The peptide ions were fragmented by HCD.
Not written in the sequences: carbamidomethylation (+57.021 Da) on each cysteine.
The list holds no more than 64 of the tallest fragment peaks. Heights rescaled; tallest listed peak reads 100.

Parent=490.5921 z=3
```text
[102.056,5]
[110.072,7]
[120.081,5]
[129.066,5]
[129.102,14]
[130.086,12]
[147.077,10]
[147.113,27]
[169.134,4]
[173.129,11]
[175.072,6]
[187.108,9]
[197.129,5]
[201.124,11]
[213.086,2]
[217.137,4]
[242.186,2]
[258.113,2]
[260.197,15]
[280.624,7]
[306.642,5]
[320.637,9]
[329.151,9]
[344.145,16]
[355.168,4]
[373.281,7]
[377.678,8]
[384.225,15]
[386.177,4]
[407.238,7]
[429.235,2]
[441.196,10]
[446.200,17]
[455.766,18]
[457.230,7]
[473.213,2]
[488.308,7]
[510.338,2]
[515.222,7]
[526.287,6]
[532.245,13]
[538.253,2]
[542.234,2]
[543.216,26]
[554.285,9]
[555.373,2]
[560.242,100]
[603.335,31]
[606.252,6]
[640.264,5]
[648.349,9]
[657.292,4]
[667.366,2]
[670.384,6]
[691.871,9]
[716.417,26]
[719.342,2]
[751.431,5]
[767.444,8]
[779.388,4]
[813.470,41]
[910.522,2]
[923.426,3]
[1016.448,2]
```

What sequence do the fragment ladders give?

The neutral mass calculated from the precursor m/z 490.5921 and charge 3+ is 1468.754 Da.

y ladder, read from the C-terminal end, beginning with water plus a proton (19.018):
y1 147.113: +128.095 = K
y2 260.197: +113.084 = L/I
y3 373.281: +113.084 = L/I
y4 488.308: +115.027 = D
y5 603.335: +115.027 = D
y6 716.417: +113.082 = L/I
y7 813.470: +97.053 = P
y8 910.522: +97.052 = P
Subtract the last y ion from the whole peptide (MH+): 559.24 = a gap, left open

b series, N-terminal residue first, counted from a proton (1.007):
b2 175.072: +174.065 = perhaps S + S
b4 446.200: +271.128 = possibly D + R
b5 560.242: +114.042 = N
b6 657.292: +97.050 = P

Reading, N- to C-terminus: [gap 174.065][gap 271.128]NPPLDDLLK (unresolved stretches are given as masses). Each L may be isoleucine.

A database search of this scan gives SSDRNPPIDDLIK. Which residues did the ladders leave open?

174.065 = SS (calculated 174.064)
271.128 = DR (calculated 271.128)
Its calculated mass is 1468.752 Da, and the precursor gives 1468.754.

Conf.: 99%
Ion assignments:
m/z 147.113: y(1)
m/z 260.197: y(2)
m/z 373.281: y(3)
m/z 488.308: y(4)
m/z 603.335: y(5)
m/z 716.417: y(6)
m/z 813.470: y(7)
m/z 407.238: y(7)^2
m/z 910.522: y(8)
m/z 455.766: y(8)^2
m/z 648.349: y(11)^2
m/z 691.871: y(12)^2
m/z 175.072: b(2)
m/z 446.200: b(4)
m/z 560.242: b(5)
m/z 280.624: b(5)^2
m/z 657.292: b(6)
m/z 329.151: b(6)^2
m/z 377.678: b(7)^2
m/z 129.102: y(1)-18
m/z 130.086: y(1)-17
m/z 242.186: y(2)-18
m/z 542.234: b(5)-18
m/z 543.216: b(5)-17
m/z 640.264: b(6)-17
m/z 320.637: b(6)-17^2
m/z 147.077: a(2)
m/z 532.245: a(5)
m/z 344.145: internal-IDD
m/z 386.177: internal-DRN
m/z 441.196: internal-PIDD
m/z 457.230: internal-IDDL
m/z 473.213: internal-SDRN
m/z 538.253: internal-PPIDD
m/z 554.285: internal-PIDDL
m/z 667.366: internal-PIDDLI